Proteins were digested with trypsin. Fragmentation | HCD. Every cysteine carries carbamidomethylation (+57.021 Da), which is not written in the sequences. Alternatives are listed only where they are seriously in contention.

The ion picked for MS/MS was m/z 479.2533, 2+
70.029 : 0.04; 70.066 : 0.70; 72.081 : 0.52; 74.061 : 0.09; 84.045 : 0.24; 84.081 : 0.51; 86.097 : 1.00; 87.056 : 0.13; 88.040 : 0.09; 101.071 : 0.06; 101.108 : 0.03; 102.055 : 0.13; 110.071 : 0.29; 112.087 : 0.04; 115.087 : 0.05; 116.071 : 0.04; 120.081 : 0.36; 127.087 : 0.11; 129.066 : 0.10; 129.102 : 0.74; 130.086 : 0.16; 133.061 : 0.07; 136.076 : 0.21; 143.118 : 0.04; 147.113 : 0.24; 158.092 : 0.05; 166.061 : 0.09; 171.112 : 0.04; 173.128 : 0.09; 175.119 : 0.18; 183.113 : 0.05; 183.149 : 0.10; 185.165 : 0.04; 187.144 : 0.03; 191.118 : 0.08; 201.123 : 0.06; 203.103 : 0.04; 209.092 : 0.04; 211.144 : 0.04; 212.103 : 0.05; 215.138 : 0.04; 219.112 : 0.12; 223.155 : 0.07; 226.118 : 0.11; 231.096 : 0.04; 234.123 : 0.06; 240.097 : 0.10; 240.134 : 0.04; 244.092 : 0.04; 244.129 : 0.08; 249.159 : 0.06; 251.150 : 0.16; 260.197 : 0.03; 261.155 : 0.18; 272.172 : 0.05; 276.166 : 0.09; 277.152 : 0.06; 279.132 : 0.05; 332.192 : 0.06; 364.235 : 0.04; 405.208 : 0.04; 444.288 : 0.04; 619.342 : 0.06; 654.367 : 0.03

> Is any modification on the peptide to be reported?
Yep: cyclisation to pyroglutamate on the N-terminus.

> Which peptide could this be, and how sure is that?
(-17.03)-QQVTLETR 0.98

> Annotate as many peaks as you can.
72.081 = V immonium | 74.061 = T immonium | 84.045 = a1 | 86.097 = L/I immonium | 101.071 = Q immonium | 102.055 = E immonium | 112.087 = R-NH3 immonium | 158.092 = y1-NH3 | 175.119 = y1 | 212.103 = a2 | 240.097 = b2 | 276.166 = y2 | 405.208 = y3 | 619.342 = y5

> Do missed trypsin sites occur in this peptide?
Missed sites: 0.